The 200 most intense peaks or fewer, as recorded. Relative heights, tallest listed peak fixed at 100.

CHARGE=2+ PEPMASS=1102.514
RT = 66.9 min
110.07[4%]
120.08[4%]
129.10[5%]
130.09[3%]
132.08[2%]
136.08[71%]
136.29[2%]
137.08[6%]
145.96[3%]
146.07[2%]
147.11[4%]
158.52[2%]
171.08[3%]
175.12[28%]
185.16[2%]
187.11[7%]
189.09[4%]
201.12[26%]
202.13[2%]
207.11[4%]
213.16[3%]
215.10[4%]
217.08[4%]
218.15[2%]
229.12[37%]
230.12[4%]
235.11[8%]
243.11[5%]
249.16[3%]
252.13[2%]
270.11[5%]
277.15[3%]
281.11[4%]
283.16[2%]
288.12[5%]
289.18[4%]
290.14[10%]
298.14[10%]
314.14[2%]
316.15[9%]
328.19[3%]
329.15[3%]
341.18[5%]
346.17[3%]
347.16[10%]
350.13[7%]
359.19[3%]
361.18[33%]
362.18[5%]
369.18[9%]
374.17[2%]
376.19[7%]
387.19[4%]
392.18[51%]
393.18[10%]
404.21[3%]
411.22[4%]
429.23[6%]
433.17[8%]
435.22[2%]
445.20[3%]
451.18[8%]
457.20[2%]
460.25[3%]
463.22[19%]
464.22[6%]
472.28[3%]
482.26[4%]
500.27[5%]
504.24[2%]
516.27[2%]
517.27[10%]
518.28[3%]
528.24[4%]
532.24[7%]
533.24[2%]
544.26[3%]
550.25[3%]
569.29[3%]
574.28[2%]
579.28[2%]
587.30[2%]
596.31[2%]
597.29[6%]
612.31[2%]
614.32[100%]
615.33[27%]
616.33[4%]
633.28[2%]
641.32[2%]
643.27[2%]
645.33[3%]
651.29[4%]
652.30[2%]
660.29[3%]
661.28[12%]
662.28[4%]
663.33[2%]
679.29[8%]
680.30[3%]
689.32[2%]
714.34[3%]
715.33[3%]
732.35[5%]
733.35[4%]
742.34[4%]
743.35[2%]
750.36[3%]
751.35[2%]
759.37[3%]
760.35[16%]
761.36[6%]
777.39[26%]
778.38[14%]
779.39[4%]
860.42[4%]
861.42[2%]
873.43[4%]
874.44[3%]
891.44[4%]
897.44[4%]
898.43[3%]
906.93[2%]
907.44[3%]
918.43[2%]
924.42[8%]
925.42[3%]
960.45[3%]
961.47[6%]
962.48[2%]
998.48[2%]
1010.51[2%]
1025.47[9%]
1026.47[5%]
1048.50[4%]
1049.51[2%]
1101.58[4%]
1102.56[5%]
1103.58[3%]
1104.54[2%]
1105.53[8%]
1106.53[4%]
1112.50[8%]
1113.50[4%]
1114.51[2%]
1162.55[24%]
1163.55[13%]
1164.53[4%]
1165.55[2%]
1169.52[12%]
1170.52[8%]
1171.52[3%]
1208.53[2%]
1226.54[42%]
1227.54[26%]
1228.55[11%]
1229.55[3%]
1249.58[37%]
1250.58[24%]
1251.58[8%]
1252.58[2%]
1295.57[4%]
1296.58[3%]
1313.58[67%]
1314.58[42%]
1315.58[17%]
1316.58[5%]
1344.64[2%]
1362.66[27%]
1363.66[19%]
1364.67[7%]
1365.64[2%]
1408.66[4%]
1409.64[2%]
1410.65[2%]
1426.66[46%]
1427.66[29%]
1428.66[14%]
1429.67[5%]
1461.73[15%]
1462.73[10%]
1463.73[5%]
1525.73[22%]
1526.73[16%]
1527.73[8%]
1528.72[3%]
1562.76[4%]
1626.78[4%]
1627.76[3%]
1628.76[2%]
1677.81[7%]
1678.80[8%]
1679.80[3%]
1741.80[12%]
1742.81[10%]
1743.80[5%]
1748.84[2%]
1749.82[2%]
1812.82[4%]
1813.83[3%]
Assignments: 136.08 (Y immonium) | 392.18 (b3) | 229.12 (b2) | 361.18 (y3) | 175.12 (y1) | 201.12 (a2) | 1525.73 (y15) | 463.22 (b4) | 1526.73 (y15 isotope) | 1461.73 (y15-CH4SO) | 1741.80 (y17) | 661.28 (b6-H2O) | 1462.73 (y15-CH4SO isotope) | 393.18 (b3 isotope) | 1742.81 (y17 isotope) | 290.14 (y2) | 679.29 (b6) | 1527.73 (y15 2nd isotope) | 1678.80 (y17-CH4SO isotope) | 451.18 (internal YAN[Deamidated]T) | 350.13 (internal YAN[Deamidated]) | 1677.81 (y17-CH4SO) | 137.08 (Y immonium isotope) | 464.22 (b4 isotope) | 362.18 (y3 isotope) | 288.12 (internal AN[Deamidated]T) | 270.11 (internal AN[Deamidated]T-H2O) | 1743.80 (y17 2nd isotope) | 1463.73 (y15-CH4SO 2nd isotope) | 230.12 (b2 isotope) | 662.28 (b6-H2O isotope) | 1812.82 (y18) | 651.29 (a6) | 1626.78 (y16) | 680.30 (b6 isotope) | 1813.83 (y18 isotope) | 1679.80 (y17-CH4SO 2nd isotope) | 907.44 (y18²⁺ isotope) | 874.44 (y8-CH4SO) | 374.17 (b3-H2O) | 1748.84 (y18-CH4SO) | 202.13 (a2 isotope) | 435.22 (a4) | 652.30 (a6 isotope) | 906.93 (y18²⁺)
Suggested sequence: DLYAN[Deamidated]TALSGGTTM[Oxidation]YPGIADR
Match confidence: 60%
Neutral mass: 2203.013 Da

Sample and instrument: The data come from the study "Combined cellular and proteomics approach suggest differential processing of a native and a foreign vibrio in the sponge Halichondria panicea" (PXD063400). Experimental condition: organism: Halichondria panicea; material: dissociated sponge cells. The protease used was trypsin. Precursors were fragmented using HCD; instrument: Q Exactive Plus.